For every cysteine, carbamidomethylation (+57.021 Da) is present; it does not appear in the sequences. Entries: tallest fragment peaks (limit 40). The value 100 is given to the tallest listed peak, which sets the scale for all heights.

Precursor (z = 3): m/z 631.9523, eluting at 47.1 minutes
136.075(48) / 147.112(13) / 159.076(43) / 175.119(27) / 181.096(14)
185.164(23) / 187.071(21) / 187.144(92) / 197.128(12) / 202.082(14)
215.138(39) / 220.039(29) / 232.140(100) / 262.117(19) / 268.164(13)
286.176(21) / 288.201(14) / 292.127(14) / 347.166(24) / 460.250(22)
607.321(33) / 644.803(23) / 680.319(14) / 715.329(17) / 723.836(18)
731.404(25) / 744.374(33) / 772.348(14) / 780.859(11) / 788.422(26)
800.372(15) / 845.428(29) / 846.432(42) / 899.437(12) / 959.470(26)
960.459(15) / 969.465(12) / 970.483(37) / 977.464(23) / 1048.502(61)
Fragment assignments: 159.08 [a2], 175.12 [y1], 187.07 [b2], 202.08 [int NS], 232.14 [y2], 262.12 [int FN], 347.17 [y3], 460.25 [y4], 607.32 [y5], 644.80 [y11^2+], 680.32 [y12^2+], 715.33 [y13-NH3^2+], 723.84 [y13^2+], 744.37 [y6], 772.35 [y14-NH3^2+], 780.86 [y14^2+], 845.43 [y7], 959.47 [y8]
Best match: DAFNSASNQNTHFLDGR (confident)
Elemental formula: C79H116N26O29
Theoretical neutral mass: 1892.8402 Da
Precursor error: -2.7 ppm
Matched intensity: 45%
Bond coverage: 13 of 16
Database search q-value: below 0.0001
Measured neutral mass: 1892.835 Da

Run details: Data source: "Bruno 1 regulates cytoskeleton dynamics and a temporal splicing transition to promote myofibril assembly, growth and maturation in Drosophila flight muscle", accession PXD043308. Sample: Drosophila melanogaster. Experimental condition: material: flight muscle. Peptides were generated by digestion with trypsin. Acquired on Q Exactive HF with HCD.